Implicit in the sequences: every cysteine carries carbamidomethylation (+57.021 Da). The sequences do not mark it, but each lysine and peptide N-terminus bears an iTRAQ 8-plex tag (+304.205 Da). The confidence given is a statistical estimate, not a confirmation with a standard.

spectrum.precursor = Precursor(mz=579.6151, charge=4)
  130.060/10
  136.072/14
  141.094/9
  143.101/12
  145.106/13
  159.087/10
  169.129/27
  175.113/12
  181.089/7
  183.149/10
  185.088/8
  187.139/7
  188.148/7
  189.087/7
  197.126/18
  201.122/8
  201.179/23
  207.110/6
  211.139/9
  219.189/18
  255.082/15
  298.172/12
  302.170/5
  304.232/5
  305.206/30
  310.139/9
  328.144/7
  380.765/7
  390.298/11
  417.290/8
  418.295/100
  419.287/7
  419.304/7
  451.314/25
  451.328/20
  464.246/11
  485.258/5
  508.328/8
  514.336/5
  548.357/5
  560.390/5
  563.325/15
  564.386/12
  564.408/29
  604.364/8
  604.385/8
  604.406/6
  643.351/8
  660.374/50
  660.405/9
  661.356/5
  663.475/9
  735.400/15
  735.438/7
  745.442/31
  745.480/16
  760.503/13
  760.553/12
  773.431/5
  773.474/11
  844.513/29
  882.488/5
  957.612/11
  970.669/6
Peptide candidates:
1. LPTEVISTISPLPVIK (0.99)
Mods: only the fixed ones
Theoretical neutral mass: 2314.4337 Da
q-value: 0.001
Peak identities: 302.170 = internal IST, 380.765 = y4(2+), 390.298 = a1, 418.295 = b1, 451.314 = y1, 564.408 = y2, 663.475 = y3, 745.442 = b4, 844.513 = b5, 970.669 = y6

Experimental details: The sample material stems from Arachis hypogaea. Recorded for this sample: run type: fraction series; material: shell; extract: high-pH reversed-phase peptide fraction; itraq channels: mixed treatment conditions. Digestion enzyme: trypsin. Spectrometer: TripleTOF 5600.